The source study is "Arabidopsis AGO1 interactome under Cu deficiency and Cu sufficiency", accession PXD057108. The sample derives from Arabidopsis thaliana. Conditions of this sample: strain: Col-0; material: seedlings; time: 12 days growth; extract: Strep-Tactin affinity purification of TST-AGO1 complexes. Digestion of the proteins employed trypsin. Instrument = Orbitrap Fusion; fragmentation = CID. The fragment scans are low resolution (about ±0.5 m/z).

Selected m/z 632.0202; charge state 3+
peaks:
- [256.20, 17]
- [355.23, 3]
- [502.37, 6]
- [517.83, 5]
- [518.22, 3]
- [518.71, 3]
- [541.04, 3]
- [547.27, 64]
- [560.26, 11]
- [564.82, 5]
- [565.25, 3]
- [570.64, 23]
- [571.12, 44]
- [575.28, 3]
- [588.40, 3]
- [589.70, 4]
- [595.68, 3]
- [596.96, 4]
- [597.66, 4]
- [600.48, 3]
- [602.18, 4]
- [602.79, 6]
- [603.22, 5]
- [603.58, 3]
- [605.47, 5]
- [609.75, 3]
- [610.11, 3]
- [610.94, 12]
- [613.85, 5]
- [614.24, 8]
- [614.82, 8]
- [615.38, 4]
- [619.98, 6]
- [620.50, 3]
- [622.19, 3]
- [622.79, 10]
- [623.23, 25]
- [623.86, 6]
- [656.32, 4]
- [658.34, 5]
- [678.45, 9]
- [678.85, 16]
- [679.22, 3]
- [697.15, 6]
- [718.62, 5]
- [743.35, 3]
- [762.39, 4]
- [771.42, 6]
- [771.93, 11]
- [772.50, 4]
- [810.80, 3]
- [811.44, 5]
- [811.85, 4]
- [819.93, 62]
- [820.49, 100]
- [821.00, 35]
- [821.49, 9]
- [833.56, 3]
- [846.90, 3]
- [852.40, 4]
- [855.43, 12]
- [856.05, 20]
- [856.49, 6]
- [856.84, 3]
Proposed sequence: SPAPGEPPFIKVGDKVQK (very likely)
Modified residues: none
Chemical formula: C87H140N22O25
Mass error: +1.5 ppm
Intensity explained: 36%
Bond coverage: 6 of 17
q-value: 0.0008
Precursor neutral mass: 1893.039 Da
Order not shown by the fragments: S1-P2, G5-E6, P7-V12, G13-D14, K15-K18
Peak labels: 256.20 b3 | 502.37 y4 | 547.27 y15+++ | 571.12 y16+++ | 610.94 b12++ | 678.85 y12++ | 771.93 y14++ | 819.93 y15++ | 855.43 y16++